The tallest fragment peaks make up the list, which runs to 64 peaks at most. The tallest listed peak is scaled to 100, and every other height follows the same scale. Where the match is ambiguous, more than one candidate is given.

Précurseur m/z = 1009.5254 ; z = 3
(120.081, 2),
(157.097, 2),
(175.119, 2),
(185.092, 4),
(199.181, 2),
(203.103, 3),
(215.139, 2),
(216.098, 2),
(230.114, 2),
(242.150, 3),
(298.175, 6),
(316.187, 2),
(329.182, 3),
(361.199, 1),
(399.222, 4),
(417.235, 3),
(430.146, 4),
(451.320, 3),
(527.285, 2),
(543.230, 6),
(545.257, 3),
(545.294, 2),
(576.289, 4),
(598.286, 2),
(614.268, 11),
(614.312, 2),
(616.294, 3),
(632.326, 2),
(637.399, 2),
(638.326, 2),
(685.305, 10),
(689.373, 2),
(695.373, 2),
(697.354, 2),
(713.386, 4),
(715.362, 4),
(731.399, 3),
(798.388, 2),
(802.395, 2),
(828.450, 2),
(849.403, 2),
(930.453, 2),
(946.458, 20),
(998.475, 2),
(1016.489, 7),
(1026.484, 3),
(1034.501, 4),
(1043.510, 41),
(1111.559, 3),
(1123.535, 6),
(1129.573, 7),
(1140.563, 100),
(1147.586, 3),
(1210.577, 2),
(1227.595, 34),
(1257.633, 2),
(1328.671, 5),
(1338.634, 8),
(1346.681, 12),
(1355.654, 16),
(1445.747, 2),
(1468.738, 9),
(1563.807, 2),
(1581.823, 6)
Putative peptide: TTLTQSVSESLQAVLLQSPPPC[Carbamidomethyl]ISQWR [high]
Modifications: carbamidomethylation on C22 | Monoisotopic mass: 3025.5543 Da | Precursor error: +0.0 ppm | Matched intensity: 83% | Bond coverage: 21 of 26 | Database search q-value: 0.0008 | Taxon: Rattus norvegicus | Precursor neutral mass: 3025.554 Da
Ions assigned:
175.12,y1
361.20,y2
576.29,y4
689.37,y5
849.40,y6
946.46,y7
1043.51,y8
1140.56,y9
1227.60,y10
1355.65,y11
1468.74,y12
1581.82,y13
203.10,b2
316.19,b3
417.24,b4
545.29,b5
632.33,b6
731.40,b7
1034.50,b10
1147.59,b11
1346.68,b13
1445.75,b14
1026.48,y8-NH3
1123.54,y9-NH3
1210.58,y10-NH3
1338.63,y11-NH3
1563.81,y13-H2O
185.09,b2-H2O
298.18,b3-H2O
399.22,b4-H2O
527.29,b5-H2O
713.39,b7-H2O
1016.49,b10-H2O
1129.57,b11-H2O
1257.63,b12-H2O
1328.67,b13-H2O
215.14,int. TL
216.10,int. QS
230.11,int. TQ
242.15,int. LQ
329.18,int. SLQ

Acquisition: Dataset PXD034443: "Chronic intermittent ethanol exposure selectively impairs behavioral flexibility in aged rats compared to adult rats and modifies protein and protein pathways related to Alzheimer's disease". The sample originates from Rattus norvegicus. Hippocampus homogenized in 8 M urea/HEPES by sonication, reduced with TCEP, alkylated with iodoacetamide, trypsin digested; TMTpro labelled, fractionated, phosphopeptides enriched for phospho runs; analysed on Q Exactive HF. Experimental condition: material: hippocampus; time: young adult (8 weeks old at start); tmt mix: ethanol gavage and water gavage rats; fraction: 11. Cleavage enzyme: trypsin. Which instrument? Q Exactive HF.